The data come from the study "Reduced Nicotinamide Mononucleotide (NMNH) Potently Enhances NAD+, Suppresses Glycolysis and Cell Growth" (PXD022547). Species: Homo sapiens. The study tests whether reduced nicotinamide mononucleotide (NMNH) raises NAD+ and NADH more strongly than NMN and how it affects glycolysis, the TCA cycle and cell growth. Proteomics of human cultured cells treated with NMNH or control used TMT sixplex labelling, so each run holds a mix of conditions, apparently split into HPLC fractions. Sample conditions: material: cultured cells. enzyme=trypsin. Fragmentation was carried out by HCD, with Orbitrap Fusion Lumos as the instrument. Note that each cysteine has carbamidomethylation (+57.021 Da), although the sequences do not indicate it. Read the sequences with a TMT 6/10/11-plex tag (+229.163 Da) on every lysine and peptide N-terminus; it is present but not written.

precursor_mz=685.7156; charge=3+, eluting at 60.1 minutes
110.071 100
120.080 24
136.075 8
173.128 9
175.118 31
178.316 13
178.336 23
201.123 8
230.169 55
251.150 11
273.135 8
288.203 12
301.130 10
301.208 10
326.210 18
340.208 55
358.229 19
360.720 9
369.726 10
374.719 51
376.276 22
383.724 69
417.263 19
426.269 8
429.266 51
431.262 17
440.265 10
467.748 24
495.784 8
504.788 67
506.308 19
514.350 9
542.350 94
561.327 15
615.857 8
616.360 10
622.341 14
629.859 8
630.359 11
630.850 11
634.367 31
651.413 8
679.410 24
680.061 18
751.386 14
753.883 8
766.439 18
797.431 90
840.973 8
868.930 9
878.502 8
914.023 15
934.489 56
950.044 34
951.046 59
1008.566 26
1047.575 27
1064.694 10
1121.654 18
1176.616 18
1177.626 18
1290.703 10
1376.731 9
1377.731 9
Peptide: QALHSLELHYQAFLR
How sure: secure, 99%
Not ruled out: none in contention
Modified residues: only the fixed ones
Formula: C92[13C]4H148N25[15N]O24
Mass error: -0.7 ppm
Explained intensity: 77%
Backbone bonds with an ion: 13 of 14
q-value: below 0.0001
Protein: Plectin (PLEC, Q15149)
Residues: 1061-1075
Taxon: Homo sapiens
Observed mass: 2054.125 Da
Fragment matches: 110.07 is imm H, 542.35 is b_3, 797.43 is y_6, 383.72 is b_5^2, 504.79 is b_7^2, 934.49 is y_7, 230.17 is whole tag, 340.21 is b_4^2, 374.72 is b_5-H2O^2, 429.27 is b_2, 175.12 is y_1, 634.37 is y_5, 1047.58 is y_8, 1008.57 is b_7, 679.41 is b_4, 467.75 is y_7^2, 120.08 is imm F, 417.26 is y_3-H2O, 506.31 is y_4, 358.23 is b_1, 1177.63 is y_9 M+1, 1121.65 is b_8, 766.44 is b_5, 1176.62 is y_9, 431.26 is b_6-H2O^2, 561.33 is b_8^2, 288.20 is y_2, 251.15 is internal LH, 630.36 is b_9^2 M+1, 301.13 is internal HY, 440.27 is b_6^2, 173.13 is internal SL-CO, 1377.73 is y_11 M+1, 514.35 is a_3, 1376.73 is y_11, 136.08 is imm Y, 651.41 is a_4, 629.86 is b_9^2, 273.14 is internal HY-CO, 201.12 is internal SL, 495.78 is b_7-H2O^2